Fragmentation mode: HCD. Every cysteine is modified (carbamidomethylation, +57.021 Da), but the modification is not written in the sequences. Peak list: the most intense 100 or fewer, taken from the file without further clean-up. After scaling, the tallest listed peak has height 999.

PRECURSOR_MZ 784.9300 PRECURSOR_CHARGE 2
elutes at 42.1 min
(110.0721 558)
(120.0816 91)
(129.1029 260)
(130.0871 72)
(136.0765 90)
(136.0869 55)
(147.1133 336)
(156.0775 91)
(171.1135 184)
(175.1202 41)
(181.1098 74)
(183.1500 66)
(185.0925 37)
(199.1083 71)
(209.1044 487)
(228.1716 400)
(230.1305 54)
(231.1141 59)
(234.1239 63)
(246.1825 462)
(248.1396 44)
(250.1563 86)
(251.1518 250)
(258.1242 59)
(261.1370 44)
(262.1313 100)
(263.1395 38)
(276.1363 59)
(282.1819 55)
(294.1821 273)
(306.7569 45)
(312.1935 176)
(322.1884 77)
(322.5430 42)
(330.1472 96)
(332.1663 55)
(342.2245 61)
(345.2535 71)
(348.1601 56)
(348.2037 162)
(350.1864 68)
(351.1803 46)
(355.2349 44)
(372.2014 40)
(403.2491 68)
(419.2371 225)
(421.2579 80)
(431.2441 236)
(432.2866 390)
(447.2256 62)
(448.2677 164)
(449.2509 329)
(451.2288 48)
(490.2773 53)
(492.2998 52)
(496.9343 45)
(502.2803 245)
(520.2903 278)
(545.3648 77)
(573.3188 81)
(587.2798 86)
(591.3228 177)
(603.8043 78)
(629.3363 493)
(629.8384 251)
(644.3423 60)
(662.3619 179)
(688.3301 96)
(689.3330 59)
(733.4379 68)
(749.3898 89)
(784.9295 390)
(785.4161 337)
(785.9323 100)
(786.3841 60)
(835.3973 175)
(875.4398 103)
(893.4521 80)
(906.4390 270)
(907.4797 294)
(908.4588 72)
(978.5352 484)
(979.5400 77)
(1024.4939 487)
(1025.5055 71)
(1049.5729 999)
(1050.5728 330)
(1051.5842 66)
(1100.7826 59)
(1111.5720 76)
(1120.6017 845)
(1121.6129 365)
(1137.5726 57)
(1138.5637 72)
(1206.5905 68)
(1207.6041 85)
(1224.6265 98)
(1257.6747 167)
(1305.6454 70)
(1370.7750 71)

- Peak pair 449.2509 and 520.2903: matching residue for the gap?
  Gap of 71.0394 observed, consistent with residue mass 71.0371 for alanine (A).

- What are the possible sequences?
  TPLHAAASSGMISVVK
Assignment confidence: very high
Also possible: none

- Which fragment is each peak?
  * 110.0721 = immonium H
* 129.1029 = y1-H2O+
* 130.0871 = y1-NH3+
* 147.1133 = y1+
* 171.1135 = a2+
* 181.1098 = int. HA-CO
* 199.1083 = b2+
* 209.1044 = int. HA
* 228.1716 = y2-H2O+
* 246.1825 = y2+
* 251.1518 = int. LH
* 294.1821 = b3-H2O+
* 312.1935 = b3+
* 322.1884 = int. LHA
* 332.1663 = int. MIS
* 345.2535 = y3+
* 348.2037 = int. PLH
* 351.1803 = int. HAAA
* 421.2579 = a4+
* 431.2441 = b4-H2O+
* 432.2866 = y4+
* 447.2256 = b10++
* 449.2509 = b4+
* 490.2773 = int. PLHAA
* 502.2803 = b5-H2O+
* 520.2903 = b5+
* 545.3648 = y5+
* 573.3188 = b6-H2O+
* 591.3228 = b6+
* 603.8043 = b13-H2O++
* 629.3363 = y13++
* 629.8384 = y13++ isotope
* 644.3423 = b7-H2O+
* 662.3619 = b7+
* 733.4379 = y7+
* 749.3898 = b8+
* 784.9295 = precursor++
* 875.4398 = b10-H2O+
* 893.4521 = b10+
* 907.4797 = y9+
* 978.5352 = y10+
* 979.5400 = y10+ isotope
* 1024.4939 = b11+
* 1025.5055 = b11+ isotope
* 1049.5729 = y11+
* 1050.5728 = y11+ isotope
* 1051.5842 = y11+ 2nd isotope
* 1120.6017 = y12+
* 1121.6129 = y12+ isotope
* 1137.5726 = b12+
* 1206.5905 = b13-H2O+
* 1207.6041 = b13-H2O+ isotope
* 1224.6265 = b13+
* 1257.6747 = y13+
* 1305.6454 = b14-H2O+
* 1370.7750 = y14+

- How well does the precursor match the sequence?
  m/z (calc) = 784.9269; error = +4.0 ppm.

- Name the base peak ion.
  Identity of m/z 1049.5729: y11+ - the last 11 residues (AASSGMISVVK), charge 1+.

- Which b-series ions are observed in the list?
  b2, b3, b4, b5, b6, b7, b8, b10, b11, b12 and b13.

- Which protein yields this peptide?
  Serine/threonine-protein phosphatase 6 regulatory ankyrin repeat subunit A (ANKRD28, O15084), residues 208 to 223.